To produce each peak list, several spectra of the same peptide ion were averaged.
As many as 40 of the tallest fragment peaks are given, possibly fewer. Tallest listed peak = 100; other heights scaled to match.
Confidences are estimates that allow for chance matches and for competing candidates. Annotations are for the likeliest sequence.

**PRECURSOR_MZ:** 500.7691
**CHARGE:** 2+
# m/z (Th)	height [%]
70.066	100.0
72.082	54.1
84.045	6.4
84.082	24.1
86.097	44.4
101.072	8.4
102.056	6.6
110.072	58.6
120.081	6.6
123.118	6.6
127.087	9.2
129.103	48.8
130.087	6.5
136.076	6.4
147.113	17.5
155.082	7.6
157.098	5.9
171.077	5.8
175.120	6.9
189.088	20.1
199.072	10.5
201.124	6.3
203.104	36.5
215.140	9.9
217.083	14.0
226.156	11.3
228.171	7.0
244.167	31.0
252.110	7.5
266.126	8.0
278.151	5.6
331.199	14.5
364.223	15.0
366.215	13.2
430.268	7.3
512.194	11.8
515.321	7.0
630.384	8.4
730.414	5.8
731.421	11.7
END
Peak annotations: {"y2+ +PS": 203.104, "y3+ +K": 331.199, "y4+ +V": 430.268, "y6+ +SL": 630.384, "y7++ +P": 364.223, "b2+ +ES": 217.083, "b2-H2O+": 199.072, "a1+": 102.056, "a2+": 189.088, "int. GP-CO": 127.087, "int. GP": 155.082, "int. SL": 201.124, "int. KP": 226.156, "int. VK": 228.171, "P immonium": 70.066, "V immonium": 72.082, "E-H2O immonium": 84.045, "K-NH3 immonium": 84.082, "L/I immonium": 86.097}
Suggested sequence: ESGPSLVKPS, 99%
PTMs: none | Molecular formula: C43H73N11O16 | Cleavages seen: 6 of 9 | Order taken from the database: E1-S2, S5-L6, P9-S10

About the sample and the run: The sample under study is from Escherichia coli. Dissociation method: HCD.